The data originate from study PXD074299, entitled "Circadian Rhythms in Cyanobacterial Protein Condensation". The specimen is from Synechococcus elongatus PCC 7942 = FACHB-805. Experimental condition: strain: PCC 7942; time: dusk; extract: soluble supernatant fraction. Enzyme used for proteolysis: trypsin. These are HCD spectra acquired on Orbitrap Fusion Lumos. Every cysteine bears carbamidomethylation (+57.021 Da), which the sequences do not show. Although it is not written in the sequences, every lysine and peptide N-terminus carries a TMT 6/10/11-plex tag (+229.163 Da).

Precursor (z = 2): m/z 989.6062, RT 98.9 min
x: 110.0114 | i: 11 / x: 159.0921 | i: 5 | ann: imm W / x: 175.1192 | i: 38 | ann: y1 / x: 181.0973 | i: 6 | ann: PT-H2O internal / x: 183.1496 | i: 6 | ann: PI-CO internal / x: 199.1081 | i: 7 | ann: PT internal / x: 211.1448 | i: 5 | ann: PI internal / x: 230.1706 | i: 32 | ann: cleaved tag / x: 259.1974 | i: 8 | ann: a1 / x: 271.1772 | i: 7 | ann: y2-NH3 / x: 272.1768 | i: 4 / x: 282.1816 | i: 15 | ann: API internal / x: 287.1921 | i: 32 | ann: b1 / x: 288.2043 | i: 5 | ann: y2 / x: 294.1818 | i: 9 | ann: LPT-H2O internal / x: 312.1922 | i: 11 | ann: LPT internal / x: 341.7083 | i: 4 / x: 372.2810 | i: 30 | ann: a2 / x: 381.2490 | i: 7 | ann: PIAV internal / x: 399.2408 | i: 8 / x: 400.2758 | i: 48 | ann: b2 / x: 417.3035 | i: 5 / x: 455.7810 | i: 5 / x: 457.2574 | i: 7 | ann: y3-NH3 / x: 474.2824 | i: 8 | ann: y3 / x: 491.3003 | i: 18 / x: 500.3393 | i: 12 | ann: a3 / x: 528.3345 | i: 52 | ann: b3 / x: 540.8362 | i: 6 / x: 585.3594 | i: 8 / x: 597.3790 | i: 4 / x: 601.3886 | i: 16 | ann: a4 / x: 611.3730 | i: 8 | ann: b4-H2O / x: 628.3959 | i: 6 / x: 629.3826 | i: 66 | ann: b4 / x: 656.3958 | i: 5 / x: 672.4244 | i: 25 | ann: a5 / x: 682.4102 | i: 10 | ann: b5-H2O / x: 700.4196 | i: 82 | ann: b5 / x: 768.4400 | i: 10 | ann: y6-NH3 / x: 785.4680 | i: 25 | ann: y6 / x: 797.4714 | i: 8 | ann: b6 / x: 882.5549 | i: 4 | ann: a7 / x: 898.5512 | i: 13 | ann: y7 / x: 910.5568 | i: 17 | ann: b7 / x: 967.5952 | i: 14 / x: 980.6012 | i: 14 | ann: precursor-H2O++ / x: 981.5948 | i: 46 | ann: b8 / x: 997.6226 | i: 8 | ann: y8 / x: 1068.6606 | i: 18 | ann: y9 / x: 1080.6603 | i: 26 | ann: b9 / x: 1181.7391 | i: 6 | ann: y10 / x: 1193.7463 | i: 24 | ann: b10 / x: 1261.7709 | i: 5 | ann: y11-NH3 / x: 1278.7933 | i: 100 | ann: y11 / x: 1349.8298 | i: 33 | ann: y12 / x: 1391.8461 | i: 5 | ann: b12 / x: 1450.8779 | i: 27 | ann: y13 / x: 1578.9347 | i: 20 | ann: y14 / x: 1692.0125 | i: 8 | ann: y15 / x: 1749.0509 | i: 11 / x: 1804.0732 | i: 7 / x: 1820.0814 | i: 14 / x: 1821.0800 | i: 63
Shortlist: {"GLQTAPIAVLPTLWLR": "firm, 99%"}
Molecular formula: C91[13C]4H157N22[15N]O22 | Calculated mass: 1977.1978 Da | Matched intensity: 83%